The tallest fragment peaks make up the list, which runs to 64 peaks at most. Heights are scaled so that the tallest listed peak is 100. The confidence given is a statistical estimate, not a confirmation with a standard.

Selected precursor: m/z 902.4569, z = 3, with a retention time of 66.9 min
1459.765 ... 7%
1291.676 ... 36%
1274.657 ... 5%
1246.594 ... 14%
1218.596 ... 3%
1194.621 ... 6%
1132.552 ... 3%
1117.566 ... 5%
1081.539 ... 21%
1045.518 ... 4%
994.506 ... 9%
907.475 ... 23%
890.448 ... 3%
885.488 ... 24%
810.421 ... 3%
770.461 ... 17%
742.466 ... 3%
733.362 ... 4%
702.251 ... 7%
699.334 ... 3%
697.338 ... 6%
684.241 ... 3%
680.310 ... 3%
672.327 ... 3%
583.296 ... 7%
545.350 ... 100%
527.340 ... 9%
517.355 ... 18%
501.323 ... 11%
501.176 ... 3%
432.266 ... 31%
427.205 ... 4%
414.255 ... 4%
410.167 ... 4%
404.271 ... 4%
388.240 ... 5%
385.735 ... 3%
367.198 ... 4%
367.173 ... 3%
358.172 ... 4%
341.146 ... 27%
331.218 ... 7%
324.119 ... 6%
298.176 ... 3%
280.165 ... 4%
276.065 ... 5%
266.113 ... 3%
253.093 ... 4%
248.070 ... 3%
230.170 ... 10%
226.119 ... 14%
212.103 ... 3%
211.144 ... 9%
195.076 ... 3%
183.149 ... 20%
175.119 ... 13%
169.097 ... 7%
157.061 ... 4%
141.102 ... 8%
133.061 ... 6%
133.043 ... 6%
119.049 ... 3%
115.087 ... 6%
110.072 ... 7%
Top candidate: (+229.16)-TTLPQDC(+57.02)SNPAPLSSPLNGVHDR
Reliability: firm, 99%
Chemical formula: C111[13C]4H186N33[15N]O39S
Precursor error: +1.7 ppm
Cleavages seen: 18 of 22
Taxon: Homo sapiens
Precursor neutral mass: 2704.349 Da
Stretches of unproven order: P4-Q5, P10-A11, G19-V20, H21-D22
Annotation:
1459.765 ... 7% y14
1291.676 ... 36% y12
1274.657 ... 5% y12-NH3
1246.594 ... 14% b9
1218.596 ... 3% a9
1194.621 ... 6% y11
1132.552 ... 3% b8
1117.566 ... 5% ?
1081.539 ... 21% y10
1045.518 ... 4% b7
994.506 ... 9% y9
907.475 ... 23% y8
890.448 ... 3% y8-NH3
885.488 ... 24% b6
810.421 ... 3% y7
770.461 ... 17% b5
742.466 ... 3% a5
733.362 ... 4% ?
702.251 ... 7% PQDC(+57.02)SN internal
699.334 ... 3% ?
697.338 ... 6% y6
684.241 ... 3% ?
680.310 ... 3% y6-NH3
672.327 ... 3% ?
583.296 ... 7% y5
545.350 ... 100% b3
527.340 ... 9% b3-H2O
517.355 ... 18% a3
501.323 ... 11% ?
501.176 ... 3% PQDC(+57.02) internal
432.266 ... 31% b2
427.205 ... 4% y3
414.255 ... 4% b2-H2O
410.167 ... 4% ?
404.271 ... 4% a2
388.240 ... 5% ?
385.735 ... 3% ?
367.198 ... 4% ?
367.173 ... 3% ?
358.172 ... 4% ?
341.146 ... 27% PQD internal
331.218 ... 7% b1
324.119 ... 6% ?
298.176 ... 3% PLS internal
280.165 ... 4% PLS-H2O internal
276.065 ... 5% DC(+57.02) internal
266.113 ... 3% ?
253.093 ... 4% HD internal
248.070 ... 3% C(+57.02)S internal
230.170 ... 10% intact tag
226.119 ... 14% PQ internal
212.103 ... 3% NP internal
211.144 ... 9% LP internal
195.076 ... 3% ?
183.149 ... 20% LP-CO internal
175.119 ... 13% y1
169.097 ... 7% PA internal
157.061 ... 4% ?
141.102 ... 8% PA-CO internal
133.061 ... 6% ?
133.043 ... 6% imm(C(cam))
119.049 ... 3% ?
115.087 ... 6% ?
110.072 ... 7% imm(H)

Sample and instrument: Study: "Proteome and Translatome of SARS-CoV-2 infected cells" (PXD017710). The sample was sourced from Homo sapiens. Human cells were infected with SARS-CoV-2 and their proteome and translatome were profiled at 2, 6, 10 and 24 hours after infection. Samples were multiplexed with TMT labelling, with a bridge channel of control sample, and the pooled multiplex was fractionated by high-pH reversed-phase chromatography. Conditions of this sample: run type: fraction series; material: cells; fraction: 7. Proteolysis: trypsin. Fragmentation by HCD; spectra measured on Q Exactive HF.